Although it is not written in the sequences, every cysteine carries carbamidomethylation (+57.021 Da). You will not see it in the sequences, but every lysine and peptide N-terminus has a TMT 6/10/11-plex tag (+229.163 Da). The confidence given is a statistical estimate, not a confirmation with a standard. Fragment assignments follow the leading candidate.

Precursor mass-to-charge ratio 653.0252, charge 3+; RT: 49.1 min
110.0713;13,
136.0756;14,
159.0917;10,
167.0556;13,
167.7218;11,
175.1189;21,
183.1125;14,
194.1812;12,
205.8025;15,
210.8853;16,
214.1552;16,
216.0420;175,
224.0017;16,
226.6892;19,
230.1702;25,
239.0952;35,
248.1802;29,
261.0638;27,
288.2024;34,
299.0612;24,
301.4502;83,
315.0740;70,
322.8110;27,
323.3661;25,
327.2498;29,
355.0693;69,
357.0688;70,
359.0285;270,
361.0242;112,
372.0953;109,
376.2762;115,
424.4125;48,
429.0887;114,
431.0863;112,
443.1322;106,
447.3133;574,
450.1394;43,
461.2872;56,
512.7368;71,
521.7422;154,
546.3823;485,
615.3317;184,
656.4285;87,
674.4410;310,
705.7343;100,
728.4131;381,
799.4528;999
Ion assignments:
- 799.4528: b6
- 447.3133: y2
- 546.3823: y3
- 728.4131: b5
- 674.4410: y4
- 615.3317: b4
- 216.0420: immonium Y(ph)
- 376.2762: y1
- 372.0953: Y[Phospho]Q internal
- 443.1322: AY[Phospho]Q internal
- 656.4285: y4-H2O
- 315.0740: AY[Phospho] internal
- 230.1702: tag ion
- 136.0756: immonium Y
Top hit: AQADLAY[Phospho]QLQVAK
ID confidence: 0.99
Molecular formula: C79[13C]8H144N19[15N]2O27P | Theoretical neutral mass: 1956.0487 Da | Backbone bonds with an ion: 7 of 12 | Protein match: Flotillin-1 (FLOT1, O75955) | Location: 232-244 | Species: Homo sapiens | Measured neutral mass: 1956.054 Da | Order not shown by the fragments: A1-D4, Y7-L9

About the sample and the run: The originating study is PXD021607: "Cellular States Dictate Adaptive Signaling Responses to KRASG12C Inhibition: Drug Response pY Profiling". The analysed material came from Homo sapiens. The study asks how KRAS G12C mutant lung cancer cell lines adapt their signaling after short-term treatment with the covalent KRAS G12C inhibitor ARS-1620. Phosphotyrosine peptides from untreated and treated cell lines were enriched, TMT-multiplexed and profiled to compare signaling between epithelial and mesenchymal subtypes. enzyme=trypsin. MS/MS acquired on Q Exactive.